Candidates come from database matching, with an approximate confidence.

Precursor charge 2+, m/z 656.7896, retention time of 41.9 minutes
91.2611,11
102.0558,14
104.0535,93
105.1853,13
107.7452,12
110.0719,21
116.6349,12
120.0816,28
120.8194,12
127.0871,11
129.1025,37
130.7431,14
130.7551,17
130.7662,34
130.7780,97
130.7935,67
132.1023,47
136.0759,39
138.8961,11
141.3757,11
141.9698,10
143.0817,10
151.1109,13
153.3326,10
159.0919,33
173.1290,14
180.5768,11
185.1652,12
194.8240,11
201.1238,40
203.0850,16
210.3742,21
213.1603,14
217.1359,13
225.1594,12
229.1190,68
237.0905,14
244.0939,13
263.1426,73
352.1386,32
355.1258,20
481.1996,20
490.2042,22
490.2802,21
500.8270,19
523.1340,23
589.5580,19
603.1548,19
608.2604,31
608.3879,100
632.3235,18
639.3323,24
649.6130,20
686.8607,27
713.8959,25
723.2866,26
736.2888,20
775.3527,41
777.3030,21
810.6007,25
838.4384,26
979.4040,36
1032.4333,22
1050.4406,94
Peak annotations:
102.0558  imm. E
104.0535  imm. M
132.1023  y1
136.0759  imm. Y
201.1238  a2
229.1190  b2
263.1426  y2
608.2604  b5
723.2866  b6
979.4040  b8
1032.4333  b9-H2O
1050.4406  b9
Likeliest peptide: VEYSEDQQAML
Confidence: 99%
Also possible: none found
Calculated monoisotopic mass: 1311.5653 Da
Mass error: -0.5 ppm
Bond coverage: 6 of 10
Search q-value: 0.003
Organism: Homo sapiens
Neutral mass: 1311.565 Da

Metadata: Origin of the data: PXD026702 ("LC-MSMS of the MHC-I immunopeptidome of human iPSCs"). The sample comes from Homo sapiens. Experimental condition: strain: hiPSC22; material: cells; treatment: interferon gamma; dose: 40 ng/mL; time: 72 hours; extract: MHC class I immunoprecipitation (W6/32). Measurement was carried out with no protease digestion. These spectra were measured on Q Exactive HF.